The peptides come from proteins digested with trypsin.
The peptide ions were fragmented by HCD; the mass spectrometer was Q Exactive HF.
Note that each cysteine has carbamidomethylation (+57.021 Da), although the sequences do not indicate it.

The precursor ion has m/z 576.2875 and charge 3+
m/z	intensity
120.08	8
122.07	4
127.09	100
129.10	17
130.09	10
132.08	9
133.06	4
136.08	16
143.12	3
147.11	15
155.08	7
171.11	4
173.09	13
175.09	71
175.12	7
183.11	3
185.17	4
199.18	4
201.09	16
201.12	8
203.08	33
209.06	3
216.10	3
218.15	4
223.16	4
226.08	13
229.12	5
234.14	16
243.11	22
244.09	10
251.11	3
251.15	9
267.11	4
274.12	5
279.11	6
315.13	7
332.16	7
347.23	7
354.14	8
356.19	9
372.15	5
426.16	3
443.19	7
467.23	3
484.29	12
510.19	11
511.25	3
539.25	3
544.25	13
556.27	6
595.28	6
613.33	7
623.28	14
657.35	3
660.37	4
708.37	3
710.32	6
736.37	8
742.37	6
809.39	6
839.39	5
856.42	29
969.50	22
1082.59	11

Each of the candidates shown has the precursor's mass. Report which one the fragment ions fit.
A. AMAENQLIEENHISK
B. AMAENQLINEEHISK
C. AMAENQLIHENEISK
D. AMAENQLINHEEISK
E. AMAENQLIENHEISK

Answer: B

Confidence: almost certain
Fragment annotation: 129.10 is y1-H2O, 130.09 is y1-NH3, 147.11 is y1, 175.09 is a2, 203.08 is b2, 234.14 is y2, 274.12 is b3, 315.13 is internal-AEN, 347.23 is y3, 354.14 is internal-ENQ-H2O, 356.19 is internal-NQL, 372.15 is internal-ENQ, 443.19 is internal-AENQ, 467.23 is internal-EHIS, 484.29 is y4, 510.19 is internal-NEEH, 613.33 is y5, 742.37 is y6, 839.39 is y7-NH3, 856.42 is y7, 969.50 is y8, 1082.59 is y9